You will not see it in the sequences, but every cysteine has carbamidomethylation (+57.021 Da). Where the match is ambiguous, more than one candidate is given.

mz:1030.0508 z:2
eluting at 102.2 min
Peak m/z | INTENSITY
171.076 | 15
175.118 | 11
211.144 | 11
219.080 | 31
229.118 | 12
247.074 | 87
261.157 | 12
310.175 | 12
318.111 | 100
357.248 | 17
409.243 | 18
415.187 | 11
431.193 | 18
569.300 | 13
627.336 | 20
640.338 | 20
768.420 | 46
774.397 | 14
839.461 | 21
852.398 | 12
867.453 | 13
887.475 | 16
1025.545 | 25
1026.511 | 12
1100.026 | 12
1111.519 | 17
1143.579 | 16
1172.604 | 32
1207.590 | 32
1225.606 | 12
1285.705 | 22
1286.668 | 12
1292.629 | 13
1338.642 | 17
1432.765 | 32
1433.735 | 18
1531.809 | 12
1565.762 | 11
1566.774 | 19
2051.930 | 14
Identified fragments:
y3 +PLK 357.248
y7 768.420
y8 +A 839.461
y9 +W 1025.545
y10 +F 1172.604
y11 +I 1285.705
y12 +F 1432.765
y13 +V 1531.809
b3 +(ac)-KED 415.187
b5 +LV 627.336
b6 +F 774.397
b7 +I 887.475
Ranked matches:
  (ac)-KEDLVFIFWAPENAPLK, probability 75%
  K(ac)EDLVFIFWAPENAPLK, probability 10%
  something unlisted, probability 15%
Precursor neutral mass: 2058.087 Da

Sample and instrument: The biological material was derived from Mus musculus. Experimental condition: strain: C57BL/6; material: jejunum enterocytes. Protease used: trypsin. Fragmented using HCD.